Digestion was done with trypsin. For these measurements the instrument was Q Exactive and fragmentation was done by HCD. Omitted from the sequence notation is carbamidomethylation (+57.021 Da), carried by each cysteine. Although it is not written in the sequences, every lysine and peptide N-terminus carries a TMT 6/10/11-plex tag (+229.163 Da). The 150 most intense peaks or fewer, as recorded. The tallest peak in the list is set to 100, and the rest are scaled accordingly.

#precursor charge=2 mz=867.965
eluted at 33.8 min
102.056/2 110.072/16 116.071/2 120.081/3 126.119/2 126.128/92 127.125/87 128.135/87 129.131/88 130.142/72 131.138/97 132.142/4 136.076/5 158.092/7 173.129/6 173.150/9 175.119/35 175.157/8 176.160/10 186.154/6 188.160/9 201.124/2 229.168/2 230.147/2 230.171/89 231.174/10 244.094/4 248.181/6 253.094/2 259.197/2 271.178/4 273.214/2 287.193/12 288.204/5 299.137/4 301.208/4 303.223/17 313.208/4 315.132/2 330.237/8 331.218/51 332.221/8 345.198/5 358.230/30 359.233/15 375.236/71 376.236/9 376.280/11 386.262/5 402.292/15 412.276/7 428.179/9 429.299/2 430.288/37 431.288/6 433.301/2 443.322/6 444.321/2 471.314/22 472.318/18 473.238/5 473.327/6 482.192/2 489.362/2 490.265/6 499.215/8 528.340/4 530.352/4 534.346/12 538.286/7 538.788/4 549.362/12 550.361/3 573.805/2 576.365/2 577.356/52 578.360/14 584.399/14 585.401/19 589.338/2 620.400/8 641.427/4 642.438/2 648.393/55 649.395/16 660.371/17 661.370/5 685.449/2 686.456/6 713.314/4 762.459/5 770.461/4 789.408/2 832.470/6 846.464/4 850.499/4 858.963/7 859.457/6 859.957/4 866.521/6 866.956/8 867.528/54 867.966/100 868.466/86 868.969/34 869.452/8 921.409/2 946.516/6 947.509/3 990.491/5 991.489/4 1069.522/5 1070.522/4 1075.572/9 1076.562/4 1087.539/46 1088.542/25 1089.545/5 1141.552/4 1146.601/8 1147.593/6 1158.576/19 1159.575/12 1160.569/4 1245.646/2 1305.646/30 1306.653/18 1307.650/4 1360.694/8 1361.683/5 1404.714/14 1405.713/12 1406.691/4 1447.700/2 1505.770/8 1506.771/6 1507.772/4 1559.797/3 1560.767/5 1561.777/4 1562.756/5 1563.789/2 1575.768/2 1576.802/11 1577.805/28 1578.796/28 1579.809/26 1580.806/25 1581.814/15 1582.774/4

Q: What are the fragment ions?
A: 102.056 immonium E, 120.081 immonium F, 126.119 tag reporter, 126.128 tag reporter, 127.125 tag reporter, 128.135 tag reporter, 129.131 tag reporter, 130.142 tag reporter, 131.138 tag reporter, 132.142 tag reporter isotope, 158.092 y_1-NH3, 173.129 internal SL-CO, 175.119 y_1, 201.124 internal SL, 230.171 whole tag, 231.174 whole tag isotope, 244.094 internal NE, 271.178 y_2-NH3, 288.204 y_2, 299.137 internal PSN, 303.223 a_1, 315.132 internal NEA, 331.218 b_1, 332.221 b_1 isotope, 375.236 y_3, 376.236 y_3 isotope, 402.292 a_2, 412.276 b_2-H2O, 428.179 internal PSNE, 430.288 b_2, 431.288 b_2 isotope, 473.238 y_4-NH3, 490.265 y_4, 499.215 internal PSNEA, 549.362 a_3, 550.361 a_3 isotope, 577.356 b_3, 578.360 b_3 isotope, 589.338 y_5, 620.400 a_4, 648.393 b_4, 649.395 b_4 isotope, 660.371 y_6, 661.370 y_6 isotope, 789.408 y_7, 832.470 b_6, 858.963 precursor-H2O++, 867.966 precursor++, 868.466 precursor++ isotope, 868.969 precursor++ 2nd isotope, 946.516 b_7, 990.491 y_9, 991.489 y_9 isotope, 1069.522 y_10-H2O, 1070.522 y_10-H2O isotope, 1075.572 b_8, 1087.539 y_10, 1088.542 y_10 isotope, 1089.545 y_10 2nd isotope, 1141.552 y_11-NH3, 1146.601 b_9, 1158.576 y_11, 1159.575 y_11 isotope, 1160.569 y_11 2nd isotope, 1305.646 y_12, 1306.653 y_12 isotope, 1307.650 y_12 2nd isotope, 1360.694 b_11, 1404.714 y_13, 1405.713 y_13 isotope

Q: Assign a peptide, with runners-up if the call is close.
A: TVFAPSNEAVDSLR [confident]